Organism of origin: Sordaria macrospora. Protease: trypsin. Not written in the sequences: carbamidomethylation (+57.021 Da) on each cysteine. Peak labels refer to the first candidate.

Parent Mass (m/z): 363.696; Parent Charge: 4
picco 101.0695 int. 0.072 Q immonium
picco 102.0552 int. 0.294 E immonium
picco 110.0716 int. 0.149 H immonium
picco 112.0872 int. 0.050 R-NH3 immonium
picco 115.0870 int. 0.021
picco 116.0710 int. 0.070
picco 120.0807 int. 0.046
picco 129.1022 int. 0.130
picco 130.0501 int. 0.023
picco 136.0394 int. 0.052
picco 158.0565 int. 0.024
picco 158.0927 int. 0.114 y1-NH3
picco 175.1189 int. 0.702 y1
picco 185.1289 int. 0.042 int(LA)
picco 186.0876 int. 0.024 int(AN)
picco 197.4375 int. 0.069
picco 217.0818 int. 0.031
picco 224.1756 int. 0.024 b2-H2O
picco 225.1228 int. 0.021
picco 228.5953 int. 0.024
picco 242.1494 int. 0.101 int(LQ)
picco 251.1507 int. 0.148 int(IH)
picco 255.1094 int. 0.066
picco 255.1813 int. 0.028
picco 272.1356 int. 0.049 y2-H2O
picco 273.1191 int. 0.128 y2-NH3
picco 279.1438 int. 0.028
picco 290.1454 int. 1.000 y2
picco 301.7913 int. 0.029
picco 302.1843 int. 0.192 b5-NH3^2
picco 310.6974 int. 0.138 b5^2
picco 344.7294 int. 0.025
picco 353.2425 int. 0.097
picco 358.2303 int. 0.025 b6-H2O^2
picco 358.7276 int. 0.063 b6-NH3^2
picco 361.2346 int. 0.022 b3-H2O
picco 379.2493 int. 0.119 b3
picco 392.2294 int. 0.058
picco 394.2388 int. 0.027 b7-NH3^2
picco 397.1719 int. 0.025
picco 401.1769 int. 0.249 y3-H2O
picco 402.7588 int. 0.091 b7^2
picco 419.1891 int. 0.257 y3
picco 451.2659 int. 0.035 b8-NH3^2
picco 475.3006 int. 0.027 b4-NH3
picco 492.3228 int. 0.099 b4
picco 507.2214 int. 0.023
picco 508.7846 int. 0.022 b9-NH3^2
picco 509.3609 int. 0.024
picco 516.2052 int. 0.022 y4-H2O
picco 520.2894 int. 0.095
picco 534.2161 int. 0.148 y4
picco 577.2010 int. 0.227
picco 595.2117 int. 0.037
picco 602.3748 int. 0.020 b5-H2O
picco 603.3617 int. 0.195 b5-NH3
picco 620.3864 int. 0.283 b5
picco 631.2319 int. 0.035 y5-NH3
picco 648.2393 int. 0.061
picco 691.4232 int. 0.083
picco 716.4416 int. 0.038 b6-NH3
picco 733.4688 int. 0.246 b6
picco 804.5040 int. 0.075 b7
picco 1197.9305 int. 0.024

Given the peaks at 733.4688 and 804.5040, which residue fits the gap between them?
The observed gap, 71.0352, agrees with the residue mass of alanine (A), 71.0371.

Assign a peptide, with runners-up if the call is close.
KIHLQLANDEDR
Probability: 99%

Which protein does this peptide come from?
Glutamate decarboxylase (SMACR_12755, A0A8S8ZNC3), residues 27 to 38.

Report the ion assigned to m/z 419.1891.
The m/z 419.1891 peak is y3, meaning the last 3 residues (EDR), charge 1+.

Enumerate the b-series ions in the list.
b3, b4, b5, b6 and b7.

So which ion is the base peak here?
The signal at m/z 290.1454 corresponds to y2, namely the last 2 residues (DR), charge 1+.